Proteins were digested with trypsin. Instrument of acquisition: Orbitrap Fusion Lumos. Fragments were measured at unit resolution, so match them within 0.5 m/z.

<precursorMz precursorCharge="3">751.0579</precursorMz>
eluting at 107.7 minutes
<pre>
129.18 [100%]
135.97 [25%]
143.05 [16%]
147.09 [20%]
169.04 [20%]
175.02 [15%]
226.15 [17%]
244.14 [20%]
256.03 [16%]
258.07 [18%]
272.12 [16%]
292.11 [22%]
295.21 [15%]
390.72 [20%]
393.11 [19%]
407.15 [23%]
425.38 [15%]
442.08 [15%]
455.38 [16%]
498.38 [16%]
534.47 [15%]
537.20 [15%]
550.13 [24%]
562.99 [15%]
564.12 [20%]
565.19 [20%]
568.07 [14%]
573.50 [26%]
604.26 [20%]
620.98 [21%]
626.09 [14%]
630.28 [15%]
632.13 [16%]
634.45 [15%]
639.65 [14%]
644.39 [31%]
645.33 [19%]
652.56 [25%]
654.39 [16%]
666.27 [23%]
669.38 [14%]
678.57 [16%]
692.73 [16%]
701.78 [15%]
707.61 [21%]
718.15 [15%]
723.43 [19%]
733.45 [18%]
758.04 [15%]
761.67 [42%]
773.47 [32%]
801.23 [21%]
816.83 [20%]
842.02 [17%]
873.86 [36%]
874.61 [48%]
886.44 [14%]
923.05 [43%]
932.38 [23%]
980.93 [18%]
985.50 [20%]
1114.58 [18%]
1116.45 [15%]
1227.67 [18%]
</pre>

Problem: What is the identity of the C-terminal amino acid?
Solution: R, arginine.

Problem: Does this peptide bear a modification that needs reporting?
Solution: Yes, the peptide is modified: phosphorylation on S6.

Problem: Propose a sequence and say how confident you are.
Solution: YKDPQS(+79.97)PKIEVLEQELVR, confident, 99%

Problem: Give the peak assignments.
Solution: 135.97 (Imm-Y), 175.02 (y_1), 292.11 (b_2), 407.15 (b_3), 498.38 (y_4-H2O), 632.13 (b_5), 644.39 (y_5), 678.57 (y_11++), 761.67 (y_13-H3PO4++), 773.47 (y_6), 874.61 (y_14++), 886.44 (y_7), 923.05 (y_15++), 985.50 (y_8), 1114.58 (y_9), 1227.67 (y_10)

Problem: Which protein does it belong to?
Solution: Sphingolipid long chain base-responsive protein PIL1 (PIL1, P53252), residues 158 to 175.